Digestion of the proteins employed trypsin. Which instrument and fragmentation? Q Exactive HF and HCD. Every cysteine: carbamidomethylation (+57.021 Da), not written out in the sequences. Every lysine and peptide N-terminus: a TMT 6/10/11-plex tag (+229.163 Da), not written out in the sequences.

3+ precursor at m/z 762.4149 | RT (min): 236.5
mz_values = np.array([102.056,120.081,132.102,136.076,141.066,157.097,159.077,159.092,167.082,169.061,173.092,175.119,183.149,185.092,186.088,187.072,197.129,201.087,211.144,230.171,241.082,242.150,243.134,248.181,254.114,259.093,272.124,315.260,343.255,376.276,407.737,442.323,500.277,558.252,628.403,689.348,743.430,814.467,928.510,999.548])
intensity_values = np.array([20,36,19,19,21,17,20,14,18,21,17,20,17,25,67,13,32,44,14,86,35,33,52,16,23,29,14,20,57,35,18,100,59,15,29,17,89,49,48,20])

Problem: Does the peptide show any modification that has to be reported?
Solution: No, none.

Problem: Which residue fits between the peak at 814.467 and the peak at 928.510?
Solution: It works out to 114.043, which fits asparagine (N) (residue mass 114.043).

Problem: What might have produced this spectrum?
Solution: IVWDANAEELILPSSTGQL
Estimated probability: 99%
Other possibilities: none close

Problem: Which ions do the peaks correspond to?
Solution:
132.102 → y1
689.348 → y7
343.255 → b1
442.323 → b2
628.403 → b3
743.430 → b4
814.467 → b5
928.510 → b6
999.548 → b7
242.150 → y2-H2O
243.134 → y2-NH3
315.260 → a1
254.114 → internal PSS-H2O
272.124 → internal PSS
558.252 → internal PSSTGQ
102.056 → immonium E
159.092 → immonium W
230.171 → whole tag

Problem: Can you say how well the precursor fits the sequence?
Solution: A theoretical m/z of 762.4124 puts the error at +3.3 ppm.